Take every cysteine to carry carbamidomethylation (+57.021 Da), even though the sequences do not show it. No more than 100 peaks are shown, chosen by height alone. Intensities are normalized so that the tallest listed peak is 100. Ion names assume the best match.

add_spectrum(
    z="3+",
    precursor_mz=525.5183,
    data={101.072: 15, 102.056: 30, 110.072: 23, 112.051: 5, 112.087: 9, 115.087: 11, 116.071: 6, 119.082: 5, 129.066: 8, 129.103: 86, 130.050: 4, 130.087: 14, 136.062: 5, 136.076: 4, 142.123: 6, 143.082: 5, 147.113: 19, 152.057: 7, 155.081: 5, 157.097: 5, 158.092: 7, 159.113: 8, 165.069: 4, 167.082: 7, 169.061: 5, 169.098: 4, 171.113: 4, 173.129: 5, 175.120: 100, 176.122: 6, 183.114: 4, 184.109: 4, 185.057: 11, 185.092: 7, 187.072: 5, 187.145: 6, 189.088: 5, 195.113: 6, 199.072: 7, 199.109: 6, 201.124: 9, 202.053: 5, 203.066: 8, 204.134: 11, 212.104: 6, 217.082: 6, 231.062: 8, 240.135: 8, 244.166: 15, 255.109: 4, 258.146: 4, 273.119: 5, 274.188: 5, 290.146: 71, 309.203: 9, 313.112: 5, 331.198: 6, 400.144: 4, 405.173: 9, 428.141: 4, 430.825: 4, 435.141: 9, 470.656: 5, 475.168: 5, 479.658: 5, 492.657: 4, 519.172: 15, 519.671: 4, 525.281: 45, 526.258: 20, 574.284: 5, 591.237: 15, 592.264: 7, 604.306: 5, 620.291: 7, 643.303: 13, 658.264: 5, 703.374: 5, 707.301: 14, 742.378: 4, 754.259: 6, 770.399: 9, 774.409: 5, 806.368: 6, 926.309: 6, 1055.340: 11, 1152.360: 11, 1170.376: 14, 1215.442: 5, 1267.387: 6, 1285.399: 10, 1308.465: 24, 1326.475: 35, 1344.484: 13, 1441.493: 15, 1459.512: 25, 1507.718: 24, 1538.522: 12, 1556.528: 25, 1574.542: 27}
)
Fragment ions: y1+ at 175.120, y2+ at 290.146, y3+ at 405.173, y5+ at 591.237, y8++ at 479.658, y10+ at 1215.442, y11+ at 1344.484, y12+ at 1459.512, b2+ at 231.062, b7++ at 428.141, b8++ at 492.657, b10+ at 1170.376, b11+ at 1285.399, y1-NH3+ at 158.092, y2-NH3+ at 273.119, y8-H2O++ at 470.656, y11-H2O+ at 1326.475, y12-H2O+ at 1441.493, b10-H2O+ at 1152.360, b11-H2O+ at 1267.387, a2+ at 203.066, p+ at 1574.542, immonium E at 102.056, immonium R-NH3 at 112.087, y1+ isotope at 176.122
Candidate: DDEKEAEEGEDDR with a calcium ion in place of two protons (+37.947 Da); the site is not settled, 90%

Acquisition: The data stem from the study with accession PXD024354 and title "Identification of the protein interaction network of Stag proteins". Taxonomy: Homo sapiens. Sample conditions: strain: HCT116 RAD21-mAID-mClover OsTIR1; material: chromatin-bound protein immunoprecipitate. enzyme=trypsin. The instrument in this experiment was Q Exactive. Where isotope peaks gave a fragment's charge, it was converted to its singly charged m/z.